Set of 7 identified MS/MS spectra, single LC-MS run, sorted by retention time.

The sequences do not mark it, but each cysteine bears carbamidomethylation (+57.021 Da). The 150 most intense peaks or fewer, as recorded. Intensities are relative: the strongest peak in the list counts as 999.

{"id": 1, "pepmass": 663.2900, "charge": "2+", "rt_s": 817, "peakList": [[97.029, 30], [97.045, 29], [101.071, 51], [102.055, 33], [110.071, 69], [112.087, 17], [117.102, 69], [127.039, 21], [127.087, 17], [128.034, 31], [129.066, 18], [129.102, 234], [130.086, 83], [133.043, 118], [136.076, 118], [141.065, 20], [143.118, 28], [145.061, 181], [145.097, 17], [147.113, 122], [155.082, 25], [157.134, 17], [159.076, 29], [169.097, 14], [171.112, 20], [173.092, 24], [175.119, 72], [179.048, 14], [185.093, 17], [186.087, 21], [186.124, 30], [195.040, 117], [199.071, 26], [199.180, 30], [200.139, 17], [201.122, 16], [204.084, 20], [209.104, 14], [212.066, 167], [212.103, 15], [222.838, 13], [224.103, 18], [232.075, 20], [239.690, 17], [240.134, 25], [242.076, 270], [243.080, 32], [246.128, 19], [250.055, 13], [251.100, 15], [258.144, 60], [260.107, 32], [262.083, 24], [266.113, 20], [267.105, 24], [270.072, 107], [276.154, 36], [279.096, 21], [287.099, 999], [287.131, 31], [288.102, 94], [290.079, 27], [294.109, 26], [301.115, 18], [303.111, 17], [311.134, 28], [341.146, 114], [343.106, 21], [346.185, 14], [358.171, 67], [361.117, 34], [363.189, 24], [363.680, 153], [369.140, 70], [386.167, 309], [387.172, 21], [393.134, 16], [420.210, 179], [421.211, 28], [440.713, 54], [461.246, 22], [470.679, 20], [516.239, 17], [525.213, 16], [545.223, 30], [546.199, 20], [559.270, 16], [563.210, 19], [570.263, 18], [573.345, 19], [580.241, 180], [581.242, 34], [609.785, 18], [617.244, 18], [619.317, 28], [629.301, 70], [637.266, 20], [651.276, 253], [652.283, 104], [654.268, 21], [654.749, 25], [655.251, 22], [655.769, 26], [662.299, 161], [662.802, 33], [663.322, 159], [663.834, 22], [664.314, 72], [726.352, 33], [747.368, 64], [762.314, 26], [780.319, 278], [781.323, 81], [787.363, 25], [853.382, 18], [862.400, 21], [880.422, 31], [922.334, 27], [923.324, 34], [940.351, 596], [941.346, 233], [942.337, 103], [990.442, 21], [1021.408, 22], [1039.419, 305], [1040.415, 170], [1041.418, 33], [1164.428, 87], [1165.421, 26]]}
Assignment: YDNADQGTSQAR (90%)
Modified residues: none; Formula: C52H80N18O23; Precursor mass error: +0.8 ppm; Source protein: Protein transport protein SEC23 (GL50803_009376, A8B8F4); Protein positions: 791-802; Residues whose order the peaks leave open: Y1-D2, G7-T8, S9-A11
Peak labels: 136.076 Y immonium, 175.119 y1+, 747.368 y7+, 101.071 Q immonium, 619.317 y6+, 461.246 y4+, 862.400 y8+, 279.096 b2+, 112.087 R-NH3 immonium, 393.134 b3+, 251.100 a2+

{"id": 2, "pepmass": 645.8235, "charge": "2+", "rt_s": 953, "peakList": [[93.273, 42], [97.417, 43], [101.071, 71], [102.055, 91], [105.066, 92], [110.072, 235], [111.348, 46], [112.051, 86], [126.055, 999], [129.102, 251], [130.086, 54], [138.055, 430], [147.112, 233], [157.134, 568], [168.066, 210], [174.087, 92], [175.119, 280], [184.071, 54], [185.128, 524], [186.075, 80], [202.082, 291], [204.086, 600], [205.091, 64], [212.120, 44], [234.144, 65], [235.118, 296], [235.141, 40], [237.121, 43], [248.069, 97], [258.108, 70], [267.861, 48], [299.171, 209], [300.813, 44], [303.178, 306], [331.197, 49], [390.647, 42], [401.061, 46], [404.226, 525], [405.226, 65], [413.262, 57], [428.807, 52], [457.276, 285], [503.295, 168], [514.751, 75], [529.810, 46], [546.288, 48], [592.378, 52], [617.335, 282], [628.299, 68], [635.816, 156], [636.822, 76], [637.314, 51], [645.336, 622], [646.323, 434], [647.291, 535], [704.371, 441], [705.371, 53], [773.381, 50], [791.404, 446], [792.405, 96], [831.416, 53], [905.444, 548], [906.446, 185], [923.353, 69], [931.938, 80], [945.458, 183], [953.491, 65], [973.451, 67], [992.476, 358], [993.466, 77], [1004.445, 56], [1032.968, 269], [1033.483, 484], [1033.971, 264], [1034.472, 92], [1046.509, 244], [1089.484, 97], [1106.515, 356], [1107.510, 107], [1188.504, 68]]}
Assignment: LANSNSSNVTGAR (99%)
Modified residues: none; Formula: C50H87N19O21; Precursor mass error: +0.0 ppm; Source protein: phosphopyruvate hydratase (GL50803_0011118, E2RTS6); Protein positions: 141-153; Residues whose order the peaks leave open: L1-A2, G11-A12
Peak labels: 157.134 a2+, 905.444 y9+, 404.226 y4+, 185.128 b2+, 791.404 y8+, 704.371 y7+, 992.476 y10+, 1106.515 y11+, 303.178 y3+, 202.082 int NS, 617.335 y6+, 175.119 y1+, 299.171 b3+, 906.446 y9+ 13C, 503.295 y5+, 1107.510 y11+ 13C, 1089.484 y11-NH3+, 792.405 y8+ 13C, 174.087 int NS-CO, 405.226 y4+ 13C, 184.071 int NS-H2O, 705.371 y7+ 13C, 637.314 parent-NH3++, 773.381 y8-H2O+

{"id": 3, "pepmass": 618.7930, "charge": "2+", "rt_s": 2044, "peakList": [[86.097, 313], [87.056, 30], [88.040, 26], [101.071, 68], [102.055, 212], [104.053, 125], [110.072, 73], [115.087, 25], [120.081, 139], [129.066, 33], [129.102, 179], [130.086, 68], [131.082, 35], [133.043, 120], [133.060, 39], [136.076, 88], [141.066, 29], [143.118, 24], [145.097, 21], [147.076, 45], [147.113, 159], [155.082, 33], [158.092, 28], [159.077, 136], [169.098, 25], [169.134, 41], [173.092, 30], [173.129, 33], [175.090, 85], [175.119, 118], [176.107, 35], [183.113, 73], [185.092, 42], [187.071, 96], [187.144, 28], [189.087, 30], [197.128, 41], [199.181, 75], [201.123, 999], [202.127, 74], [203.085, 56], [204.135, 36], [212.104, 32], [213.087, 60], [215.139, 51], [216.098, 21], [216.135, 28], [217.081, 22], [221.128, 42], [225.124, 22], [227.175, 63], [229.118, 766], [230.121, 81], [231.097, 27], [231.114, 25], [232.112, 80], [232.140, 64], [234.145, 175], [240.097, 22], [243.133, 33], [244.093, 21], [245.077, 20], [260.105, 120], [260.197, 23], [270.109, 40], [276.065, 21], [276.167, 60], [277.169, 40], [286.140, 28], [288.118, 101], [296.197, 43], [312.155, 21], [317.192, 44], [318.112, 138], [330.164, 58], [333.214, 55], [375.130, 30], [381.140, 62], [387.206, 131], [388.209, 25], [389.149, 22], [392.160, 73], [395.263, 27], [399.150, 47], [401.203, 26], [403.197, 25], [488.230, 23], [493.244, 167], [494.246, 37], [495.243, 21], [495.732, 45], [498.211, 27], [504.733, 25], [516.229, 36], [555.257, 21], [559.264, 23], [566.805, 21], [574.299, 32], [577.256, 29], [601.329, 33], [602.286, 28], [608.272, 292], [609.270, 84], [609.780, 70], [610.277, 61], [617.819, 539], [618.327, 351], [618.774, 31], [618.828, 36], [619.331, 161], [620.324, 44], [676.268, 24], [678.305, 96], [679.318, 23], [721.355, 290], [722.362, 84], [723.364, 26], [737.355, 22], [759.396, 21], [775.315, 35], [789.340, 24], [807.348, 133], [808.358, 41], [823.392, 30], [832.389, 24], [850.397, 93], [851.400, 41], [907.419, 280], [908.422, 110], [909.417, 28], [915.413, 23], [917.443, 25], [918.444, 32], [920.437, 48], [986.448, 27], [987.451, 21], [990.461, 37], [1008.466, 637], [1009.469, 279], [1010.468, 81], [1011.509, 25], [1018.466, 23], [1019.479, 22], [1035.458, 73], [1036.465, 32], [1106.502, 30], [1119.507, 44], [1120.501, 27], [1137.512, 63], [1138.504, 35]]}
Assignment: VETGEIDCVSK (99%)
Modified residues: only the fixed ones; Formula: C50H85N13O21S; Precursor mass error: +0.9 ppm; Source protein: Rab2b (GL50803_0016636, A8B742); Protein positions: 187-197; Residues whose order the peaks leave open: none
Peak labels: 201.123 a2+, 229.118 b2+, 1008.466 y9+, 86.097 L/I immonium, 608.272 y5+, 721.355 y6+, 907.419 y8+, 1009.469 y9+ 13C, 102.055 E immonium, 129.102 y1-H2O+, 234.145 y2+, 493.244 y4+, 147.113 y1+, 159.077 int TG, 260.105 int CV, 133.043 C(cam) immonium, 908.422 y8+ 13C, 288.118 int ETG, 187.071 int GE, 850.397 y7+, 609.270 y5+ 13C, 722.362 y6+ 13C, 230.121 b2+ 13C, 1010.468 y9+ 13C2, 232.112 int CV-CO, 202.127 a2+ 13C, 130.086 y1-NH3+, 1137.512 y10+, 610.277 y5+ 13C2, 213.087 int ET-H2O, 330.164 b3+, 333.214 y3+, 215.139 int EI-CO, 495.732 y9-H2O++, 1119.507 y10-H2O+, 851.400 y7+ 13C, 270.109 int ETG-H2O, 990.461 y9-H2O+, 494.246 y4+ 13C, 516.229 b5+, 131.082 int TG-CO, 243.133 int EI, 375.130 int DCV, 141.066 int TG-H2O, 216.135 y2-H2O+, 231.097 int ET, 1120.501 y10-H2O+ 13C, 88.040 D immonium, 723.364 y6+ 13C2, 401.203 int TGEI, 504.733 y9++, 832.389 y7-H2O+, 225.124 int EI-H2O, 389.149 int IDC, 312.155 b3-H2O+, 276.065 int DC

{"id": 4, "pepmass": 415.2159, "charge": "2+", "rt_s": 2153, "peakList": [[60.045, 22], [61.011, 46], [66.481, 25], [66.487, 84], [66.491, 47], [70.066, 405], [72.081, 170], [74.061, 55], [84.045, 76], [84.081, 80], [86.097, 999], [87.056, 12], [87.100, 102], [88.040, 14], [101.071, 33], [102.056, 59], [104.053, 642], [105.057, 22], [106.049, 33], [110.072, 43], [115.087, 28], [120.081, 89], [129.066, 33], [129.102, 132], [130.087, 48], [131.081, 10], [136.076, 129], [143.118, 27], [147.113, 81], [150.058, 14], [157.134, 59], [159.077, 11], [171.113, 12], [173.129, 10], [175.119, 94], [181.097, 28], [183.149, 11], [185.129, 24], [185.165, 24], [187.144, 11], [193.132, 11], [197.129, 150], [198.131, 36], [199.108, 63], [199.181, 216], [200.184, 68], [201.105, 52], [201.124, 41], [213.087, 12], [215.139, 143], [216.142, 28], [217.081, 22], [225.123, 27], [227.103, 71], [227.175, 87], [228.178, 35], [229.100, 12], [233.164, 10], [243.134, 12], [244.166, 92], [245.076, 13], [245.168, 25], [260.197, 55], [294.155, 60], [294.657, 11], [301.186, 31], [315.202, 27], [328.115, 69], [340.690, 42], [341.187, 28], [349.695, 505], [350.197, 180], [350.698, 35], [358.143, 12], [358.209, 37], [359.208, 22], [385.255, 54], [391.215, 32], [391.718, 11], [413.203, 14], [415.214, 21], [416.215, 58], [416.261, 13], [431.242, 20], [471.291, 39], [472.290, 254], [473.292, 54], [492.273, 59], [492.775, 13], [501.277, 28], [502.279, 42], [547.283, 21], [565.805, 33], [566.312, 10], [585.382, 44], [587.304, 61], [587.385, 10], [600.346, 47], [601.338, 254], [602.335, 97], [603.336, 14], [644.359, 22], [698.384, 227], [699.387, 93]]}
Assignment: MPESPLR (98%)
Modified residues: none; Formula: C35H60N10O11S; Precursor mass error: +1.1 ppm; Residues whose order the peaks leave open: P5-L6
Peak labels: 86.097 L/I immonium, 104.053 M immonium, 349.695 y6++, 70.066 P immonium, 601.338 y5+, 472.290 y4+, 698.384 y6+, 350.197 y6++ 13C, 87.100 L/I immonium 13C, 175.119 y1+, 699.387 y6+ 13C, 84.045 E-H2O immonium, 227.103 int PE, 199.108 int PE-CO, 102.056 E immonium, 473.292 y4+ 13C, 385.255 y3+, 201.105 a2+, 340.690 y6-H2O++, 350.698 y6++ 13C2, 341.187 y6-NH3++, 105.057 M immonium 13C, 217.081 int ES, 60.045 S immonium, 415.214 parent++, 358.143 b3+, 229.100 b2+

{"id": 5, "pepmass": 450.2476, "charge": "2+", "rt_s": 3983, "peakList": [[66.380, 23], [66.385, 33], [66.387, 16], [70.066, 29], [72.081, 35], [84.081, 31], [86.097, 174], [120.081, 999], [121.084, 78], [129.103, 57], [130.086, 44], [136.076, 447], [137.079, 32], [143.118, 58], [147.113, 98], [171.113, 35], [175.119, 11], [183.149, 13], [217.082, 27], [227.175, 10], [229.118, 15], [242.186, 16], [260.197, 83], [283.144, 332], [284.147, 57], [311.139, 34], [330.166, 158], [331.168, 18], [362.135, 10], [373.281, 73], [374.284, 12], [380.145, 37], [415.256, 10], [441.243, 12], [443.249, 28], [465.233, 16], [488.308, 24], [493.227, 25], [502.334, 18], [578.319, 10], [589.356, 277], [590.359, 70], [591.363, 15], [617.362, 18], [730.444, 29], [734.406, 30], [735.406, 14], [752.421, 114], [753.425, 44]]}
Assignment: FYTDLLK (99%)
Modified residues: none; Formula: C44H66N8O12; Precursor mass error: +0.7 ppm; Source protein: Coiled-coil protein (GL50803_00113677, A0A644F1V6); Residues whose order the peaks leave open: none
Peak labels: 120.081 F immonium, 136.076 Y immonium, 283.144 a2+, 589.356 y5+, 86.097 L/I immonium, 330.166 int TDL, 752.421 y6+, 147.113 y1+, 260.197 y2+, 121.084 F immonium 13C, 373.281 y3+, 590.359 y5+ 13C, 284.147 a2+ 13C, 129.103 y1-H2O+, 753.425 y6+ 13C, 130.086 y1-NH3+, 380.145 int YTD, 311.139 b2+, 137.079 Y immonium 13C, 84.081 K-NH3 immonium, 734.406 y6-H2O+, 443.249 int TDLL, 217.082 int TD, 493.227 int YTDL, 488.308 y4+, 331.168 int TDL 13C, 242.186 y2-H2O+, 591.363 y5+ 13C2, 229.118 int DL, 735.406 y6-H2O+ 13C, 374.284 y3+ 13C, 441.243 parent-H2O++, 227.175 int LL, 362.135 int YTD-H2O

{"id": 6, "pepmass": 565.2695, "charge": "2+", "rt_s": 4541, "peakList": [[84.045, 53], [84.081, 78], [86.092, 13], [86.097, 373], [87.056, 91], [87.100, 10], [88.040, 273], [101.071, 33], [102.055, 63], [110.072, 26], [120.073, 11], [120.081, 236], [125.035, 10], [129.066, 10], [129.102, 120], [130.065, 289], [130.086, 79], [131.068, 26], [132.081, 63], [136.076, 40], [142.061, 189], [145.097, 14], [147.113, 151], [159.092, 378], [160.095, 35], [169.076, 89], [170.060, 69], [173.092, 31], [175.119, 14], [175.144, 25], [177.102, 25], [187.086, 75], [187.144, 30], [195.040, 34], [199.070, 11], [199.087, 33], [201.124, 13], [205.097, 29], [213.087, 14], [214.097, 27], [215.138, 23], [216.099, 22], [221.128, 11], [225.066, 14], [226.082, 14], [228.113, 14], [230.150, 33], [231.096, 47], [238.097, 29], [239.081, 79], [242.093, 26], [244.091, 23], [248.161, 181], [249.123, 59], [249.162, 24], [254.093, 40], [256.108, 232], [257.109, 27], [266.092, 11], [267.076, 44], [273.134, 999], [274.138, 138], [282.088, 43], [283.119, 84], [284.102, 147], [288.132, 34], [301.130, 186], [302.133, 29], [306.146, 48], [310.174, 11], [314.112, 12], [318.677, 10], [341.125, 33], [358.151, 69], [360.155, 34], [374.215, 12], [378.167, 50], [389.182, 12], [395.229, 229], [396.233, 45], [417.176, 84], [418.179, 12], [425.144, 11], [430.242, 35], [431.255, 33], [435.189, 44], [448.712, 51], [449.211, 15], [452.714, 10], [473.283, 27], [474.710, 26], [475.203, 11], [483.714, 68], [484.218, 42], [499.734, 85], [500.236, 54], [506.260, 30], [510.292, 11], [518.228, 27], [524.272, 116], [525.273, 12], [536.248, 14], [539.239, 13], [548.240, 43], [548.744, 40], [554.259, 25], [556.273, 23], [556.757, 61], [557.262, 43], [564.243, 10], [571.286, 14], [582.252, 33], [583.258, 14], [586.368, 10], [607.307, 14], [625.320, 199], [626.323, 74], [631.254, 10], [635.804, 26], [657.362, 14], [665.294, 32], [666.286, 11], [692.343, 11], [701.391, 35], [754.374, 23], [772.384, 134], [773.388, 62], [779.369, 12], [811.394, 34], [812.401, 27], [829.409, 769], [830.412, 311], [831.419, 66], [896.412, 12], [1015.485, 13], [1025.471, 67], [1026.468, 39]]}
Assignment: NWGFTEFTK (99%)
Modified residues: none; Formula: C54H72N12O15; Precursor mass error: +0.4 ppm; Source protein: Ribosomal protein L10 (GL50803_0010428, A8BM86); Protein positions: 170-178; Residues whose order the peaks leave open: none
Peak labels: 273.134 a2+, 829.409 y7+, 159.092 W immonium, 830.412 y7+ 13C, 120.081 F immonium, 395.229 y3+, 625.320 y5+, 301.130 b2+, 248.161 y2+, 147.113 y1+, 284.102 b2-NH3+, 274.138 a2+ 13C, 772.384 y6+, 129.102 y1-H2O+, 524.272 y4+, 87.056 a1+, 499.734 y8-NH3++, 283.119 b2-H2O+, 130.086 y1-NH3+, 84.081 K-NH3 immonium, 626.323 y5+ 13C, 358.151 b3+, 831.419 y7+ 13C2, 102.055 E immonium, 773.388 y6+ 13C, 556.757 parent-NH3++, 249.123 int FT, 500.236 y8-NH3++ 13C, 84.045 E-H2O immonium, 378.167 int FTE, 306.146 int GFT, 231.096 int TE, 396.233 y3+ 13C, 435.189 int GFTE, 557.262 parent-NH3++ 13C, 160.095 W immonium 13C, 360.155 int FTE-H2O, 288.132 int GFT-H2O, 811.394 y7-H2O+, 230.150 y2-H2O+, 341.125 b3-NH3+, 506.260 y4-H2O+, 302.133 b2+ 13C, 205.097 int GF, 812.401 y7-H2O+ 13C, 177.102 int GF-CO, 249.162 y2+ 13C, 754.374 y6-H2O+, 607.307 y5-H2O+, 213.087 int TE-H2O, 1015.485 y8+, 525.273 y4+ 13C, 221.128 int FT-CO

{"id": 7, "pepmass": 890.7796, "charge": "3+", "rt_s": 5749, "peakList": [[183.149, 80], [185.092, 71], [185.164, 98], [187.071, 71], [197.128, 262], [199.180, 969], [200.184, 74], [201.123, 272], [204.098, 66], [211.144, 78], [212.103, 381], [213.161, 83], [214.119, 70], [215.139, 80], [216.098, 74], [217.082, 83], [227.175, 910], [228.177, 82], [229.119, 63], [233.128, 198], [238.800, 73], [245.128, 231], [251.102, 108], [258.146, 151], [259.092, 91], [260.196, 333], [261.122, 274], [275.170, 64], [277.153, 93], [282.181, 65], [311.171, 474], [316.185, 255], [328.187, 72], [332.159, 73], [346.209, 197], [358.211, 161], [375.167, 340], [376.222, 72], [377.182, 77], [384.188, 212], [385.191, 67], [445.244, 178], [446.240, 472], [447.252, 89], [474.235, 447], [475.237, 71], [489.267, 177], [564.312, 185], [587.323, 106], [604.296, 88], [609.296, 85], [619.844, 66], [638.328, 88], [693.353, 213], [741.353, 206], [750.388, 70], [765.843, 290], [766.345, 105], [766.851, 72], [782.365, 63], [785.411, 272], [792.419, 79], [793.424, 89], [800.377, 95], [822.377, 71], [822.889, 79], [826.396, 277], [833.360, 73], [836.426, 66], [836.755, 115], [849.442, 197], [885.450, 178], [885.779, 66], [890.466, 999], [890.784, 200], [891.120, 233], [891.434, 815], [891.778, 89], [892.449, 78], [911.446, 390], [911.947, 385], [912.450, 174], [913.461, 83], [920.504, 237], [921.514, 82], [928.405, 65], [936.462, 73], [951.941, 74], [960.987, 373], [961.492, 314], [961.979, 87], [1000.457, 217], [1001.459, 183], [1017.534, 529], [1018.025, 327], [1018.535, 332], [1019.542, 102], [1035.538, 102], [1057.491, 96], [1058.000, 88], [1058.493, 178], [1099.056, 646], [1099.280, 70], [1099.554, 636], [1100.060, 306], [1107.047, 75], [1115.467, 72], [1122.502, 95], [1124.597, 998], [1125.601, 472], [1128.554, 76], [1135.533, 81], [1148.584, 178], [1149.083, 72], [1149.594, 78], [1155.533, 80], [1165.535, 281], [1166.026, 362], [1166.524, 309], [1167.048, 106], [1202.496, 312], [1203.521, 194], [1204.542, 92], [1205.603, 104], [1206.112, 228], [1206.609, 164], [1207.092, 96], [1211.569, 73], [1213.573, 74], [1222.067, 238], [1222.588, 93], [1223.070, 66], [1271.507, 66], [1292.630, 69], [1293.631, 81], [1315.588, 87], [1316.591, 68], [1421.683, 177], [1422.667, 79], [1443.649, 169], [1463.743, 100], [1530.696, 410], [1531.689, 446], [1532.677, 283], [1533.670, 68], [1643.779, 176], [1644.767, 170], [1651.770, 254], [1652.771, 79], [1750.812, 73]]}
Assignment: YPNVYLVAVTEEEQDKVEAFAQK (99%)
Modified residues: none; Formula: C121H184N28O40; Precursor mass error: -2.1 ppm; Source protein: Thioredoxin-like protein (GL50803_009355, A8BT25); Protein positions: 49-71; Residues whose order the peaks leave open: T10-E11, E13-Q14, A19-F20, Q22-K23
Peak labels: 1099.056 y19++, 1099.554 y19++ 13C, 1017.534 y18++, 311.171 int PNV, 446.240 a4+, 474.235 b4+, 911.446 y16++, 911.947 y16++ 13C, 960.987 y17++, 375.167 b3+, 961.492 y17++ 13C, 1100.060 y19++ 13C2, 826.396 y14++, 261.122 b2+, 1651.770 y14+, 920.504 b8+, 891.120 parent+++ 13C, 1206.112 y21++ 13C, 693.353 y6+, 890.784 parent+++, 233.128 a2+, 346.209 y3+, 849.442 b7+, 564.312 y5+, 1148.584 y20++, 1421.683 y12+, 912.450 y16++ 13C2, 1206.609 y21++ 13C2, 258.146 y2-NH3+, 836.755 y22+++ 13C, 1205.603 y21++, 1035.538 y9+, 921.514 b8+ 13C, 1293.631 y11+ 13C, 1652.771 y14+ 13C, 792.419 y7+, 1149.594 y20++ 13C2, 377.182 int NVY, 1750.812 b15+, 1149.083 y20++ 13C, 376.222 int VYL, 475.237 b4+ 13C, 750.388 b6+, 1292.630 y11+, 836.426 y22+++, 275.170 y2+

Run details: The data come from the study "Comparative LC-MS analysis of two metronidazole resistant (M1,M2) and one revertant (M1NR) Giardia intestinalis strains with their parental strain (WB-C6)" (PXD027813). Organism(s): Giardia lamblia ATCC 50803. Sample details: material: trophozoite cells; medium: TYI-S-33; strain: WB-C6; genotype: parental, metronidazole sensitive. Proteolytic enzyme: trypsin. Which instrument and fragmentation? Q Exactive Plus and HCD.